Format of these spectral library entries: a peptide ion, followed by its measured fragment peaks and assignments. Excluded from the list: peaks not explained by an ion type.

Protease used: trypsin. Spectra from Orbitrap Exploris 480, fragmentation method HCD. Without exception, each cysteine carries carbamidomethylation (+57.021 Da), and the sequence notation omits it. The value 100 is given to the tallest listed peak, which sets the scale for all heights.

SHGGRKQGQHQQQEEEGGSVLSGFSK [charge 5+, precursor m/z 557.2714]
102.055	29	imm(E)
120.081	11	imm(F)
129.103	23	y1-H2O
147.113	9	y1
225.098	19	b2
234.145	18	y2
319.678	14	y6 2+
438.236	29	y4
525.267	99	y5
529.589	19	b14 3+
572.605	39	b15 3+
615.618	37	b16 3+
634.627	28	b17 3+
638.352	100	y6
653.633	43	b18 3+
665.326	11	b12 2+
682.645	33	b19 3+
729.361	11	b13 2+
737.423	13	y7
793.882	13	b14 2+
858.403	18	b15 2+
922.924	12	b16 2+
979.946	19	b18 2+
1014.457	29	b19-H2O 2+
1023.460	17	b19 2+
Certainty: 99%